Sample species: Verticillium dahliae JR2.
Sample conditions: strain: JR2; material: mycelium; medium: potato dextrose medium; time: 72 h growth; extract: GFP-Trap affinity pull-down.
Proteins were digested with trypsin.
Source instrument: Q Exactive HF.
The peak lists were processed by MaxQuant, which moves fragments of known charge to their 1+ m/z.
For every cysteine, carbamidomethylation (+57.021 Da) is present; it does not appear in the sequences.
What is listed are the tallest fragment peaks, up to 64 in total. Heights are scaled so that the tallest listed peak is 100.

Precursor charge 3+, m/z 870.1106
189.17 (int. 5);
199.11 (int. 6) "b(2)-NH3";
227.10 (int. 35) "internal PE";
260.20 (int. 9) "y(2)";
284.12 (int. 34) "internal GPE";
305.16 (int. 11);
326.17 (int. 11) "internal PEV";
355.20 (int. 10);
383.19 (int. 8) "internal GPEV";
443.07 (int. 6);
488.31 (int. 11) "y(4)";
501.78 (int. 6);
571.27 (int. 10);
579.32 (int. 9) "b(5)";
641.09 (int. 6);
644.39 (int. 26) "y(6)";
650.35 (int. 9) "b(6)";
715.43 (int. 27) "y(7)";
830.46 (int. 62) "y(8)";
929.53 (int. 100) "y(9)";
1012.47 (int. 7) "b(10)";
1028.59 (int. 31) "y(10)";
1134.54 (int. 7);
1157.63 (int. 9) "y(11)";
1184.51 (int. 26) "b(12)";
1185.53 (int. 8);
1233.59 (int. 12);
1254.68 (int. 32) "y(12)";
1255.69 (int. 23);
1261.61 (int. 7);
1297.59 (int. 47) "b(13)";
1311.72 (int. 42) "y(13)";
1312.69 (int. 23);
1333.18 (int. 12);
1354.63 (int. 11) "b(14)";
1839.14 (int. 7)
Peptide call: KSYSIASM(ox)GADGIGPEVVDAGVEVLK
Est. probability: 99%
PTMs: oxidation on M8; Calculated monoisotopic mass: 2607.3102 Da; Precursor error: -0.1 ppm; Explained intensity: 79%; Bond coverage: 14 of 25; Source protein: D-malate dehydrogenase (decarboxylating) (BJF96_g6587, A0A2J8BZI8); Residues: 10-35; Protein's organism: Verticillium dahliae; Precursor neutral mass: 2607.310 Da; Order not fixed by the main ion series: K1-I5, S7-A10, D11-G12, G21-V22, E23-V24, L25-K26